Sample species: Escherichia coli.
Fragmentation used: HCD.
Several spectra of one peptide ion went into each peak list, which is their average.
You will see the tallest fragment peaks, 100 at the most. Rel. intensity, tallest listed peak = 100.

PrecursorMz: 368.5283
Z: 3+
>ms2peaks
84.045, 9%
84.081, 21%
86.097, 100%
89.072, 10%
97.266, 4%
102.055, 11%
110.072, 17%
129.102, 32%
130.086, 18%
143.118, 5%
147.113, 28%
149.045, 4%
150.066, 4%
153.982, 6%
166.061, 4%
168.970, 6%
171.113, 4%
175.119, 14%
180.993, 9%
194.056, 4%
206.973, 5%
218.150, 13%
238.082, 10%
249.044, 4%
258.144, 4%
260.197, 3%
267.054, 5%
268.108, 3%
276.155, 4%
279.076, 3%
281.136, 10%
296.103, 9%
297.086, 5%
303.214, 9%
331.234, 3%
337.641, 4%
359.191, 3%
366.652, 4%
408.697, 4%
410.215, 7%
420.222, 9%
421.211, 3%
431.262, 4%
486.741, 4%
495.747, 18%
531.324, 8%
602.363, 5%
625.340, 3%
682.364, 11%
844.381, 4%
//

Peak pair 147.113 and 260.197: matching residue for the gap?
Between the peaks lies a gap of 113.084, matching leucine or isoleucine (L/I), for which the residue mass is 113.084.

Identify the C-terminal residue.
The residue is lysine (K).

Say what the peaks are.
147.113 = y1 +K, 260.197 = y2 +L, 431.262 = y4 +NG, 625.340 = y6 +GH, 682.364 = y7 +G, 410.215 = y8²⁺ +H, 495.747 = y11²⁺ +GGG, 171.113 = b2 +LG, 844.381 = b10, 129.102 = y1-H2O, 130.086 = y1-NH3, 143.118 = a2, 84.081 = Imm-K-NH3, 86.097 = Imm-L/I, 110.072 = Imm-H

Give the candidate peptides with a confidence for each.
LGGGHGGHNGLK (99%)

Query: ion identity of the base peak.
For m/z 86.097, the assignment is Imm-L/I: the immonium ion of leucine or isoleucine.